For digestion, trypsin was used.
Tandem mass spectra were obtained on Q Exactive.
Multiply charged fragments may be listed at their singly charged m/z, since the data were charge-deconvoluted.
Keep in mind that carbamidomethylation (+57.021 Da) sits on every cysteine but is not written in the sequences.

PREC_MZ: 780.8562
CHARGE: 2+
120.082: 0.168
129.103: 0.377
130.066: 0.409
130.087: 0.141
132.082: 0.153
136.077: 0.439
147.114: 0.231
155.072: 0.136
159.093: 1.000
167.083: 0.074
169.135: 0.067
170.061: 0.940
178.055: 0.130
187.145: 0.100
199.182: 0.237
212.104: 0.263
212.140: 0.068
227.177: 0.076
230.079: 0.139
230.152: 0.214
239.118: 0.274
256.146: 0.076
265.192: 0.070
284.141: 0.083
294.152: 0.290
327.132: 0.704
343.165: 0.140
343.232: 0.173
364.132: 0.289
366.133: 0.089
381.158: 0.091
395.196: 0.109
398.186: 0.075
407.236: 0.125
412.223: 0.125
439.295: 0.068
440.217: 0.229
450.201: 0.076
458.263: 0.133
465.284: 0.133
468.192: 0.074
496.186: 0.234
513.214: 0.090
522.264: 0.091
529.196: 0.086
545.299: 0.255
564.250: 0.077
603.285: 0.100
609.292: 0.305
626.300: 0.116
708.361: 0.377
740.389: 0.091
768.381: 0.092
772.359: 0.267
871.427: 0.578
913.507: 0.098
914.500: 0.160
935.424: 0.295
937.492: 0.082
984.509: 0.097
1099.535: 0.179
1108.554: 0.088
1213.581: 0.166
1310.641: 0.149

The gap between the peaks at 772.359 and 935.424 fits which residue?
Delta = 163.065; match: tyrosine (Y) (residue mass 163.063).

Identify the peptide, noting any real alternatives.
WPNDIYYSDLM[Oxidation]K (0.99)

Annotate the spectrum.
129.10 is y1-H2O, 130.09 is y1-NH3, 136.08 is imm. Y, 147.11 is y1, 159.09 is imm. W, 230.15 is y2-CH4SO, 256.15 is a2, 284.14 is b2, 294.15 is y2, 327.13 is PND internal, 343.17 is NDI internal, 366.13 is YSD internal, 381.16 is b3-NH3, 398.19 is b3, 407.24 is y3, 440.22 is PNDI internal, 458.26 is y4-CH4SO, 496.19 is b4-NH3, 513.21 is b4, 522.26 is y4, 529.20 is YYSD internal, 545.30 is y5-CH4SO, 603.29 is PNDIY internal, 609.29 is y5, 626.30 is b5, 708.36 is y6-CH4SO, 772.36 is y6, 871.43 is y7-CH4SO, 935.42 is y7, 984.51 is y8-CH4SO, 1099.54 is y9-CH4SO, 1213.58 is y10-CH4SO, 1310.64 is y11-CH4SO

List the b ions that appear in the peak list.
b2, b3, b4 and b5.

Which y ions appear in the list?
y1, y2, y3, y4, y5, y6 and y7.

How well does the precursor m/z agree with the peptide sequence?
+0.8 ppm, based on a calculated m/z of 780.8556.

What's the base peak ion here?
For m/z 159.093, the assignment is imm. W: the immonium ion of tryptophan.